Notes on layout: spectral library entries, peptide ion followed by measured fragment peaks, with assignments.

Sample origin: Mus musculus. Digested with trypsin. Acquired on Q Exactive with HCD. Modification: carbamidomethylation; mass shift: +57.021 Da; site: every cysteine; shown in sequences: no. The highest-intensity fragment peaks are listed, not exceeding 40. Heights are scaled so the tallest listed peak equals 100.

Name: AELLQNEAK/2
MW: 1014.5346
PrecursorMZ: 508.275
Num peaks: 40
72.081 24
84.045 18 immonium E-H2O
84.081 36 immonium K-NH3
86.097 100 immonium L/I
101.071 15 immonium Q
102.055 30 immonium E
104.107 7
110.071 9
112.087 7
120.081 9
129.102 23 y1-H2O+
130.086 14 y1-NH3+
136.075 13
147.112 22 y1+
155.081 16
173.092 59 a2+
175.119 21
187.108 24
197.129 6
199.180 9
201.086 59 b2+
204.134 6
204.950 7
204.960 93
218.149 9 y2+
226.154 9
244.093 8 internal NE
260.196 8
302.889 10
314.171 16 b3+
324.219 6
372.152 6 internal QNE
461.235 14 y4+
571.283 7 y5-H2O+
572.267 16 y5-NH3+
589.293 20 y5+
648.315 8
702.379 23 y6+
763.350 6
815.458 18 y7+
How sure: 0.99

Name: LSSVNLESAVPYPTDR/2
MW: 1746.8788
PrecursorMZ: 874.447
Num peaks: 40
126.055 4
129.102 7
130.065 6
136.075 10 immonium Y
138.054 4
147.112 4
159.091 5
159.112 5
175.118 23 y1+
183.112 8 b2-H2O+
200.138 4 internal NL-CO
201.123 4 b2+
214.118 4 internal VN
228.133 7 internal NL
252.134 12
270.144 20 b3-H2O+
302.881 15
314.134 4 internal PTD
341.217 8
357.175 7 internal NLE
369.212 5 b4-H2O+
388.181 5 internal SSVN
428.211 5
438.234 5
466.227 5
471.218 8 y4-NH3+
483.256 6 b5-H2O+
484.238 9 b5-NH3+
488.244 26 y4+
501.266 6 b5+
530.256 4
686.851 6
731.331 5 y6-NH3+
748.360 100 y6+
847.429 23 y7+
918.463 17 y8+
1005.498 38 y9+
1134.540 47 y10+
1247.624 13 y11+
1361.663 24 y12+
How sure: 0.99

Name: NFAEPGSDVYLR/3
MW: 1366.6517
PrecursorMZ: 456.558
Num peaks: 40
99.044 26
101.071 15
102.055 22 immonium E
104.053 20
110.071 26
117.055 13
120.081 100 immonium F
129.102 52
130.065 18
130.086 18
133.085 16
136.075 54 immonium Y
147.112 27
155.081 15 internal PG
158.092 20 y1-NH3+
175.119 89 y1+
183.149 16
187.107 17
197.128 21
201.123 14
203.065 13 internal SD
234.123 38 a2+
254.149 24
262.118 49 b2+
271.175 13 y2-NH3+
288.203 31 y2+
302.884 64
333.155 35 b3+
339.130 20
357.139 39 internal PGSD
416.260 15
451.266 94 y3+
462.200 19 b4+
462.265 14
505.284 16
550.335 47 y4+
636.356 19
665.362 31 y5+
687.076 23
700.353 13
How sure: 0.99

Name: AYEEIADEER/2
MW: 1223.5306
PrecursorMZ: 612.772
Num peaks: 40
86.097 70 immonium L/I
101.071 6
102.055 12 immonium E
104.107 12
110.071 6
129.102 21
130.086 6
136.075 87 immonium Y
147.058 5
147.112 8
157.133 11 internal IA-CO
175.118 20 y1+
180.101 4
185.128 9 internal IA
197.128 4
201.086 5
204.873 13
207.112 100 a2+
215.138 4
231.097 5 internal EE-CO
235.107 43 b2+
241.081 8 internal EE-H2O
259.092 19 internal EE
265.118 6 internal YE-CO
293.112 9 internal YE
304.161 20 y2+
354.165 5
364.149 14 b3+
415.192 4 y3-H2O+
422.155 5 internal YEE
433.203 27 y3+
493.193 8 b4+
548.230 20 y4+
619.267 60 y5+
732.351 37 y6+
843.382 7 y7-H2O+
861.393 38 y7+
933.452 7
972.424 10 y8-H2O+
990.436 43 y8+
How sure: 0.99

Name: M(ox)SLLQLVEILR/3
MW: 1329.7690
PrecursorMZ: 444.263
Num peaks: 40
95.049 15
97.065 22
99.044 21
101.071 19 immonium Q
111.044 15
115.021 18
119.049 82
120.081 20
125.059 43
133.085 38
137.080 16
139.790 14
160.042 37
169.085 22
175.118 55 y1+
177.090 24
181.026 14
187.096 16
235.073 21 b2+
267.158 17
276.028 45
288.202 21 y2+
302.043 15
302.868 62
302.890 64
316.059 28
337.945 16
348.157 37 b3+
359.028 82
385.219 17
386.065 69
401.286 21 y3+
415.719 14
415.765 18
416.065 19
461.240 29 b4+
530.330 100 y4+
629.396 36 y5+
686.988 28
687.058 30
How sure: 0.99